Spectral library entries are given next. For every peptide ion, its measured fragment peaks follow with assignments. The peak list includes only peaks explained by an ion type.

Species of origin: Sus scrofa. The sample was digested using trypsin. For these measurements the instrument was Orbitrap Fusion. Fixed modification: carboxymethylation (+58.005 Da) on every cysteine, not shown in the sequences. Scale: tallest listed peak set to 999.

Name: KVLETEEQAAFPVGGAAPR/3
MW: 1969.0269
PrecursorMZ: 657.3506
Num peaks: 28
169.132 105 internal PV-CO
175.118 27 y1
197.127 49 internal PV
214.118 56 internal VGG
272.171 24 y2
341.253 21 b3
362.708 355 y8^2+
436.242 83 y9^2+
470.297 31 b4
471.267 62 y5
479.246 48 b8^2+
514.766 95 b9^2+
528.288 385 y6
550.283 36 b10^2+
571.337 22 b5
627.357 157 y7
700.388 36 b6
724.409 999 y8
829.424 42 b7
871.476 170 y9
942.512 50 y10
957.483 93 b8
1013.540 34 y11
1028.523 125 b9
1081.552 26 b10-H2O
1082.535 34 b10-NH3
1099.559 360 b10
1246.630 218 b11
Assignment confidence: near certain

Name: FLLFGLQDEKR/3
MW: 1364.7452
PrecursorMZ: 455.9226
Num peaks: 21
120.080 999 imm. F
175.119 172 y1
199.180 111 internal LL-CO
205.097 45 internal FG
227.176 38 internal LL
233.165 979 a2
261.160 310 b2
303.214 121 y2
318.182 118 internal LFG
329.171 59 y5-H2O^2+
394.718 93 y6^2+
423.227 309 y7^2+
432.259 97 y3
496.762 465 y8^2+
547.285 185 y4
553.304 258 y9^2+
658.323 56 y5-NH3
675.344 301 y5
788.430 72 y6
845.447 620 y7
992.516 167 y8
Assignment confidence: near certain

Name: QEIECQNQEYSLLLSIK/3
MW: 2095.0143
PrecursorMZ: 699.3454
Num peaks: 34
230.114 49 a2
240.099 82 b2-H2O
241.083 87 b2-NH3
243.109 97 internal QN
243.135 79 internal EI
258.109 218 b2
260.198 92 y2
347.230 351 y3
353.183 90 b3-H2O
354.167 106 b3-NH3
371.193 148 b3
372.153 52 internal NQE
460.314 283 y4
482.226 176 b4-H2O
483.214 148 b4-NH3
500.236 264 b4
573.398 330 y5
588.336 85 y10-H2O^2+
643.236 123 b5-H2O
686.482 261 y6
771.297 104 b6-H2O
772.285 77 b6-NH3
773.513 756 y7
789.305 141 b6
886.328 62 b7-NH3
903.354 83 b7
936.576 999 y8
1014.390 51 b8-NH3
1047.610 84 y9-H2O
1065.617 553 y9
1143.427 108 b9-NH3
1160.447 91 b9
1176.651 68 y10-NH3
1193.672 83 y10
Assignment confidence: near certain

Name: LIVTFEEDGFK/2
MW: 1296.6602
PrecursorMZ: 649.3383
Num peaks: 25
120.082 284 imm. F
129.104 195 y1-H2O
130.088 133 y1-NH3
147.114 200 y1
173.130 113 internal VT-CO
199.183 999 a2
201.126 122 internal VT
221.131 49 internal TF-CO
227.178 582 b2
249.126 135 internal TF
277.122 46 internal FE
294.185 154 y2
298.143 258 y5^2+
326.247 40 b3
351.207 315 y3
466.235 252 y4
577.272 53 y5-H2O
595.279 196 y5
706.314 66 y6-H2O
724.321 204 y6
871.392 382 y7
954.428 51 y8-H2O
972.439 644 y8
1053.497 92 y9-H2O
1071.508 741 y9
Assignment confidence: near certain

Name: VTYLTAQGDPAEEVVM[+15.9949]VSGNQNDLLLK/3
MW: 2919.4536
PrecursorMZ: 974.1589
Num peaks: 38
247.110 116 internal VM[+15.9949]
260.196 164 y2
346.177 307 b3-H2O
364.186 81 b3
373.280 148 y3
378.202 58 internal TYL
427.182 127 internal PAEE
449.278 60 a4
477.270 147 b4
486.364 61 y4
526.249 69 internal PAEEV
560.306 115 b5-H2O
578.315 89 b5
625.319 67 internal PAEEVV
631.343 112 b6-H2O
649.355 126 b6
674.350 64 y12^2+
715.440 66 y6
759.399 52 b7-H2O
777.414 179 b7
834.435 64 b8
843.489 67 y7
949.461 185 b9
957.535 135 y8
986.495 75 y18^2+
1014.556 535 y9
1084.562 75 y10-NH3
1101.588 999 y10
1117.557 71 b11
1200.654 352 y11
1246.589 71 b12
1283.688 91 y12-CH4SO
1347.687 255 y12
1348.693 261 y12 13C
1375.633 180 b13
1382.765 51 y13-CH4SO
1446.763 127 y13
1474.706 70 b14
Assignment confidence: near certain

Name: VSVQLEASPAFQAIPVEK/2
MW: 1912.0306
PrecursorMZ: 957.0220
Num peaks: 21
268.164 94 b3-H2O
276.156 91 y2
297.154 51 internal SVQ-H2O
315.166 49 internal SVQ
410.237 90 internal QAIP
414.236 45 b4
472.276 999 y4
509.309 50 b5-H2O
515.262 110 internal PAFQA
585.362 51 y5
628.343 175 internal PAFQAI
638.353 45 b6-H2O
656.397 48 y6
727.406 60 b7
1099.612 512 y10
1186.641 286 y11
1257.677 222 y12
1386.718 228 y13
1387.726 241 y13 13C
1499.800 128 y14
1500.814 135 y14 13C
Assignment confidence: near certain